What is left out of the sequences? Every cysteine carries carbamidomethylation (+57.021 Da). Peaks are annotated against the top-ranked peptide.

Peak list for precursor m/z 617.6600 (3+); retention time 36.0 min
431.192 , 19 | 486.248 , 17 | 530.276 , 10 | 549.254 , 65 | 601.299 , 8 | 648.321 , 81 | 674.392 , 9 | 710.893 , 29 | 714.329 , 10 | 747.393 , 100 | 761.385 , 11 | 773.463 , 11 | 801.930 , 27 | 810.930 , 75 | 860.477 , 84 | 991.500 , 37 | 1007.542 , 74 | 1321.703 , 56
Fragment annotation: {"b4": 431.19, "y5": 549.25, "b6": 601.30, "y6": 648.32, "y13(2+)": 710.89, "y7": 747.39, "y15-H2O(2+)": 801.93, "y15(2+)": 810.93, "y8": 860.48, "b9": 991.50, "y9": 1007.54, "y12": 1321.70}
Likeliest peptide: MVEAVADKFIVVADDTK
Certainty: high, 99%
Close rivals: none in contention
Modifications: none; Elemental formula: C82H135N19O27S; Theoretical neutral mass: 1849.9496 Da; Precursor mass error: +4.7 ppm; Share of listed intensity explained: 91%; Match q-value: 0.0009; Precursor neutral mass: 1849.958 Da; Residues the ladder does not order: M1-V2, E3-A4, D7-K8, A13-K17

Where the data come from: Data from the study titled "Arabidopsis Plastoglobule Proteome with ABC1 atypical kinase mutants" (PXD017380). Sample source (organism): Arabidopsis thaliana. Sample details: strain: Col-0; time: 2.5 weeks growth; medium: soil, 16 hour photoperiod. The proteins were cleaved with trypsin. Data were collected on Q Exactive.